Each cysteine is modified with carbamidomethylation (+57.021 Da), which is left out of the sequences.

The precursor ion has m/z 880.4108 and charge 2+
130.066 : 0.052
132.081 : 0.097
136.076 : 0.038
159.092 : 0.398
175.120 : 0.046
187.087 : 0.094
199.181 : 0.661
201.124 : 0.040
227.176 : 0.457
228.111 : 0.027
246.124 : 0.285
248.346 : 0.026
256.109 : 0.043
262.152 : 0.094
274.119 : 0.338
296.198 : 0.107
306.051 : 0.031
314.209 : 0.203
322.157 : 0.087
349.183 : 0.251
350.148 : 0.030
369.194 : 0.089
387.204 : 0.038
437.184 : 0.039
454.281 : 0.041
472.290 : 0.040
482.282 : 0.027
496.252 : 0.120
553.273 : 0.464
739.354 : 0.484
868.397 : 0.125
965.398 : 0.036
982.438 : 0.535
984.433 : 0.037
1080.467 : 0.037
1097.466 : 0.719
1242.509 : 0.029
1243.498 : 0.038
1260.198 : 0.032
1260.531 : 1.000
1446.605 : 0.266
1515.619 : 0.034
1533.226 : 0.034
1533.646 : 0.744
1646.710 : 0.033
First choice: ILSWYDNEWGFSSR, high
PTMs: none | Chemical formula: C82H110N20O24 | Theoretical neutral mass: 1758.8002 Da | Error: +3.9 ppm | Matched intensity: 93% | Source protein: Glyceraldehyde-3-phosphate dehydrogenase (gap, Q57BF2) | Residues: 310-323 | Protein's organism: Brucella abortus | Observed mass: 1758.807 Da | Residues the ladder does not order: none
Annotated peaks: [(136.076, "immonium Y"), (159.092, "immonium W"), (175.120, "y1"), (199.181, "a2"), (201.124, "internal-LS"), (227.176, "b2"), (246.124, "internal-SW-28"), (256.109, "internal-SW-18"), (262.152, "y2"), (274.119, "internal-SW"), (296.198, "b3-18"), (314.209, "b3"), (322.157, "internal-WY-28"), (349.183, "y3"), (350.148, "internal-WY"), (369.194, "internal-LSW-18"), (387.204, "internal-LSW"), (437.184, "internal-SWY"), (482.282, "b4-18"), (496.252, "y4"), (553.273, "y5"), (739.354, "y6"), (868.397, "y7"), (982.438, "y8"), (1097.466, "y9"), (1242.509, "y10-18"), (1243.498, "y10-17"), (1260.531, "y10"), (1446.605, "y11"), (1515.619, "y12-18"), (1533.646, "y12"), (1646.710, "y13")]

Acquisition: The sample derives from Brucella abortus. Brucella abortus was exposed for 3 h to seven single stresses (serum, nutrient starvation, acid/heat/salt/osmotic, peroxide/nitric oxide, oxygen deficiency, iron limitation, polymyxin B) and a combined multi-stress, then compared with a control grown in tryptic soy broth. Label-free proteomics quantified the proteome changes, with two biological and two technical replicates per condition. Experimental condition: strain: 104-M; material: cells. Enzyme used for proteolysis: trypsin. The measurements were made on Q Exactive.